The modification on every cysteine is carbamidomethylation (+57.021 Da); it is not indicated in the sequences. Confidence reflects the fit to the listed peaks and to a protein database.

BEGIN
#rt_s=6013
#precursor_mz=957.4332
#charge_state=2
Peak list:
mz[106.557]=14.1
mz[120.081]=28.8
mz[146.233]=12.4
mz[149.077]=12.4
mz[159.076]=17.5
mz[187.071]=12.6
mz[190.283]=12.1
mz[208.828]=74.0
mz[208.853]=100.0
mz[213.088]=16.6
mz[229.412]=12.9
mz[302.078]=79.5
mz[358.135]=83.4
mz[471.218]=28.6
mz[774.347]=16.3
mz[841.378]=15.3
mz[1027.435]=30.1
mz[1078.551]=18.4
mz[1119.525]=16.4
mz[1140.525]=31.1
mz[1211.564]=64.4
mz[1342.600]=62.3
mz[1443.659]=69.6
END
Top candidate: DAGNITMAIDAYEECLK
Posterior probability: 99%
Formula: C80H128N20O30S2
Theoretical neutral mass: 1912.8547 Da
Share of listed intensity explained: 52%
Bonds covered: 8 of 16
Order not fixed by the main ion series: D1-A2, G3-N4, D10-A11, Y12-K17
Fragment assignments:
mz,ion
159.076,a2
187.071,b2
358.135,b4
471.218,b5
774.347,b8
841.378,y6
1027.435,y8
1140.525,y9
1211.564,y10
1342.600,y11
1443.659,y12

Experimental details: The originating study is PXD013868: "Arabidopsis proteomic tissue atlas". The sample derives from Arabidopsis thaliana. Sample details: strain: Columbia-0; genotype: wild type. Enzymatic digestion was performed using trypsin. The peptide ions were fragmented by HCD; the mass spectrometer was Q Exactive HF.